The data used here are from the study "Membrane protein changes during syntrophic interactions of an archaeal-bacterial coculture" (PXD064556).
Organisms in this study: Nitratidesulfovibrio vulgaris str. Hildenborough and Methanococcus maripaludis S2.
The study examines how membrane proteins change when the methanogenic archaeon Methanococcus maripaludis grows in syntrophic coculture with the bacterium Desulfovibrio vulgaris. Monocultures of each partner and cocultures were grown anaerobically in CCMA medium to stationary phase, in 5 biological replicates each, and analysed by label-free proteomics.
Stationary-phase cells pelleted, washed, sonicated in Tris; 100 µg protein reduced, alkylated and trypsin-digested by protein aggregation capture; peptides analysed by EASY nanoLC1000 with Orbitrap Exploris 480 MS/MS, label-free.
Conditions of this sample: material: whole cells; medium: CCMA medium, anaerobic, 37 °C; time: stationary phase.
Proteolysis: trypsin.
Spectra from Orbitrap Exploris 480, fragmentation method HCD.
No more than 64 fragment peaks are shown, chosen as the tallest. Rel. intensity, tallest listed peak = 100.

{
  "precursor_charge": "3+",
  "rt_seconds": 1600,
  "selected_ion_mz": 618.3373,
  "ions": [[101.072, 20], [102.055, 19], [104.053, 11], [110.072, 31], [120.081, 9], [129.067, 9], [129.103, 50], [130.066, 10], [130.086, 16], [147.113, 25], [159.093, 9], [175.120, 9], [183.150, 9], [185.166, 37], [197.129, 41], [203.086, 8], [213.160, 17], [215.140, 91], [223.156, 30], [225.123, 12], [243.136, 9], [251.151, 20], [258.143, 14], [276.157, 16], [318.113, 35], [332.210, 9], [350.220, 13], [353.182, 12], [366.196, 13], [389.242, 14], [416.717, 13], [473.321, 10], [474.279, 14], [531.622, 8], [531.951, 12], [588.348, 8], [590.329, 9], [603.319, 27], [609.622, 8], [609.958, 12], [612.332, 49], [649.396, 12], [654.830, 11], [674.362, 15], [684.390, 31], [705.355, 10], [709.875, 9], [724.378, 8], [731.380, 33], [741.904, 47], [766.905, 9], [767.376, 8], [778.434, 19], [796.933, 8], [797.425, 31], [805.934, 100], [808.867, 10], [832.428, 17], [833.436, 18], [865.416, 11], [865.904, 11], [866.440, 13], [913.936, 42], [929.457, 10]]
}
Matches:
1) EIQDGRFTKEFLLEK (99%)
PTMs: none | Formula: C84H133N21O26 | Calculated mass: 1851.9731 Da | Mass error: +9.2 ppm | Explained intensity: 48% | Bond coverage: 8 of 14 | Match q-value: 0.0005 | Protein match: Ketol-acid reductoisomerase (NADP(+)) (ilvC, Q6LZH4) | Location: 280-294 | Protein's organism: Methanococcus maripaludis | Measured neutral mass: 1851.990 Da | Stretches of unproven order: E1-I2, G5-K9, F11-L12
Peak labels:
147.113	y1
276.157	y2
389.242	y3
649.396	y5
778.434	y6
684.390	y11^2
741.904	y12^2
805.934	y13^2
243.136	b2
129.103	y1-18
130.086	y1-17
258.143	y2-18
796.933	y13-18^2
797.425	y13-17^2
225.123	b2-18
353.182	b3-18
929.457	b8-18
102.055	a1
215.140	a2
612.332	precursor-18^3
101.072	immonium Q
120.081	immonium F
Further peaks fit a co-eluting peptide: HIVWWTLKDEAEGATGAENGRK [z=4] - b2 251.151, b3 350.220, y4 474.279, y5 603.319, y6 674.362, y7 731.380, y8 832.428